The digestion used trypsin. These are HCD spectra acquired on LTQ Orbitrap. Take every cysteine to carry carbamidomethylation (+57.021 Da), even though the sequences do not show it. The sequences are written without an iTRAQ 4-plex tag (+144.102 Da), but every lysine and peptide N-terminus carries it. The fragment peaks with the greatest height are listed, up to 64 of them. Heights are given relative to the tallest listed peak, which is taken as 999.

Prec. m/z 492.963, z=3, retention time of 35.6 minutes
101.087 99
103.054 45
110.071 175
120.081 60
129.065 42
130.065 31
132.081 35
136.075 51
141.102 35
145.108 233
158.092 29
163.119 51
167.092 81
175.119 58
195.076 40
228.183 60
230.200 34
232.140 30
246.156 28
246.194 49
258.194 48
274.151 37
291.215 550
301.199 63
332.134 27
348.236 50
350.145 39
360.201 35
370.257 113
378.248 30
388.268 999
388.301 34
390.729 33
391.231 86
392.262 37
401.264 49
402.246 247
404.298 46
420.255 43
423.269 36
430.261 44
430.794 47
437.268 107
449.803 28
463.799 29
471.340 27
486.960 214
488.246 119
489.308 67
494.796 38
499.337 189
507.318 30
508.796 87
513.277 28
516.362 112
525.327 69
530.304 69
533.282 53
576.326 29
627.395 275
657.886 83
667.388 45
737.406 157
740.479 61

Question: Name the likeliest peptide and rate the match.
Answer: ILQQIPDHPK (prob. 0.99)

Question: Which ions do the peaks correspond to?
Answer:
  110.071 immonium H
  145.108 intact tag
  230.200 a1
  258.194 b1
  291.215 y1
  350.145 int(PDH)
  360.201 y5-H2O(2+)
  370.257 y2-H2O
  388.268 y2
  471.340 a3
  486.960 prec-H2O(3+)
  499.337 b3
  507.318 y3-H2O
  525.327 y3
  627.395 b4
  737.406 y5
  740.479 b5

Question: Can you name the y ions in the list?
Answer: y1, y2, y3 and y5.